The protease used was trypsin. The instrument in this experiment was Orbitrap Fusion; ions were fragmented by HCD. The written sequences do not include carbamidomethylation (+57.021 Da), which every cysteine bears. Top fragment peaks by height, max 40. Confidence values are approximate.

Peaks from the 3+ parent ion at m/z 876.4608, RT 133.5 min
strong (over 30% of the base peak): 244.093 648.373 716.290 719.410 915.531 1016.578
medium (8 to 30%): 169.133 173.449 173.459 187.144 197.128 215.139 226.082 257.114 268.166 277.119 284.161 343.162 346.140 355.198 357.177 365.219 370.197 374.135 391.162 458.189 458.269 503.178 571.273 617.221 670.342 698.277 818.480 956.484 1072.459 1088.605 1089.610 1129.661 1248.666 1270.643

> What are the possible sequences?
1) [Gln->pyro-Glu]-QDFENVLNEVDVILTPVAPSVAFK: 0.99

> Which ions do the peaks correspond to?
169.133 = int. PV-28; 187.144 = int. LT-28; 197.128 = int. PV; 215.139 = int. LT; 226.082 = int. EN-18; 244.093 = int. EN; 268.166 = int. PVA; 277.119 = int. FE; 284.161 = int. PSV; 343.162 = int. ENV; 346.140 = a3; 355.198 = int. VAPS; 357.177 = int. LNE; 365.219 = y3; 374.135 = b3; 391.162 = int. FEN; 458.189 = int. NEVD; 458.269 = y9^2; 503.178 = b4; 617.221 = b5; 648.373 = y6; 698.277 = b6-18; 716.290 = b6; 719.410 = y7; 818.480 = y8; 915.531 = y9; 1016.578 = y10; 1072.459 = b9; 1129.661 = y11

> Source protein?
Glutamyl-tRNA(Gln) amidotransferase subunit A (gatA, Q8R679), residues 390 to 413.

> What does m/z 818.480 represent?
That peak, m/z 818.480, is y8: the last 8 residues (VAPSVAFK), charge 1+.

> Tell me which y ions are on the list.
y3, y6, y7, y8, y9, y10 and y11.

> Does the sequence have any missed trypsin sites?
No.